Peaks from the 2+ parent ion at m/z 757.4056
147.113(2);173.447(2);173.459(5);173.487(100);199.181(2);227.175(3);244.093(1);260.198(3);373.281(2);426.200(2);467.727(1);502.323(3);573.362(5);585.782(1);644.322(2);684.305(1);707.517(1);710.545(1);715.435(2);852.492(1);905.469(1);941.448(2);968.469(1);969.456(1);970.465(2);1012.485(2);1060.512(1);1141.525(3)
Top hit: ILVQGC(+47.98)HAAAELIK
Probability correct: 0.90
Mods: trioxidation on C6
Calculated monoisotopic mass: 1512.7970 Da
Mass error: -0.2 ppm
Intensity explained: 22%
Bond coverage: 9 of 13
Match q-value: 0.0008
Neutral mass: 1512.797 Da
Order not fixed by the main ion series: V3-Q4, G5-C6
Ions assigned: {"147.113": "y1", "199.181": "a2", "227.175": "b2", "260.198": "y2", "373.281": "y3", "502.323": "y4", "573.362": "y5", "585.782": "y11-H2O 2+", "644.322": "y12 2+", "715.435": "y7", "852.492": "y8", "941.448": "b9", "1012.485": "b10", "1060.512": "y10", "1141.525": "b11"}

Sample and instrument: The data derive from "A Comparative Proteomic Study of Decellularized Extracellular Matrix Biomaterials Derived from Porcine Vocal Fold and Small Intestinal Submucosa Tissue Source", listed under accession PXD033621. The origin of the sample is Sus scrofa. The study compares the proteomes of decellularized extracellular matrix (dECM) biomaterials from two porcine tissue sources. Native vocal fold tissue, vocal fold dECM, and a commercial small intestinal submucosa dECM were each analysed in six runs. The sample: material: small intestinal submucosa; treatment: decellularized (commercial). Cleavage enzyme: trypsin. Instrument of acquisition: Orbitrap Fusion.